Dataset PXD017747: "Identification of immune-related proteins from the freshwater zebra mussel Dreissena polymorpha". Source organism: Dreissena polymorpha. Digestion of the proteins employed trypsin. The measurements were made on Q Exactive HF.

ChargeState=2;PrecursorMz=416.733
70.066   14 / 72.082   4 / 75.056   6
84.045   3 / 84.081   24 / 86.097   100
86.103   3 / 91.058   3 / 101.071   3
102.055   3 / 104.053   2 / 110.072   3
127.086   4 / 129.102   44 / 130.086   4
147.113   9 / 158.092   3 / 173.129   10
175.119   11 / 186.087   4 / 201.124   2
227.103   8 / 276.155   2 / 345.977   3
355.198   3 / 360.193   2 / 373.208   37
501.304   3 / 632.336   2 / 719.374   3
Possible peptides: {"LSMKPEK": "almost certain"}
PTMs: none; Formula: C36H65N9O11S; Bonds covered: 6 of 6; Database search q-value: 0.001; Neutral mass: 831.451 Da; Residues whose order the peaks leave open: none
Matched peaks: {"86.097": "immonium L/I", "129.102": "y1-H2O", "373.208": "y3", "84.081": "immonium K-NH3", "70.066": "immonium P", "173.129": "a2", "147.113": "y1", "227.103": "int. PE", "130.086": "y1-NH3", "719.374": "y6", "84.045": "immonium E-H2O", "501.304": "y4", "102.055": "immonium E", "355.198": "y3-H2O", "632.336": "y5", "201.124": "b2", "360.193": "y6^2", "276.155": "y2", "104.053": "immonium M"}